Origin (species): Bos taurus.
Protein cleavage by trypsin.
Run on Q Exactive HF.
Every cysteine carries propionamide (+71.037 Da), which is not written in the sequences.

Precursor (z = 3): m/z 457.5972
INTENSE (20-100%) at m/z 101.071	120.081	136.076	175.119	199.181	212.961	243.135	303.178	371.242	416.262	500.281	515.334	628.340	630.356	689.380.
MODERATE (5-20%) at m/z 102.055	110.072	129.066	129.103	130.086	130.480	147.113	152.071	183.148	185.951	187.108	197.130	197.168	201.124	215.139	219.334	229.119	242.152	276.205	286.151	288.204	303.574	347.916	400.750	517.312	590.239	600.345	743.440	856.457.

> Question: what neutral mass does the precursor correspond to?
That works out to 1369.770 Da: (m/z − 1.00728) × 3.

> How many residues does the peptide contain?
11 residues.

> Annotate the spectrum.
imm(Q) at 101.07, imm(E) at 102.06, y1+ at 175.12, int TL-H2O at 197.13, int ID-CO at 201.12, int TL at 215.14, int ID at 229.12, int QI at 242.15, int LE at 243.14, y2-NH3+ at 286.15, y2+ at 303.18, b3+ at 371.24, y3+ at 416.26, b4+ at 500.28, y4+ at 515.33, a5+ at 600.35, b5+ at 628.34, y5+ at 630.36, y6+ at 743.44, b7+ at 856.46

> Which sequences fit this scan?
RTLEQIDVIQR
ID confidence: 0.99
Alternative assignments: none in contention

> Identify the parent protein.
Dipeptidase 1 (DPEP1, Q3SZM7), residues 97 to 107.

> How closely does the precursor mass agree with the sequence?
The calculated m/z equals 457.5965; accordingly, the error equals +1.5 ppm.

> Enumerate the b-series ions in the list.
b3, b4, b5 and b7.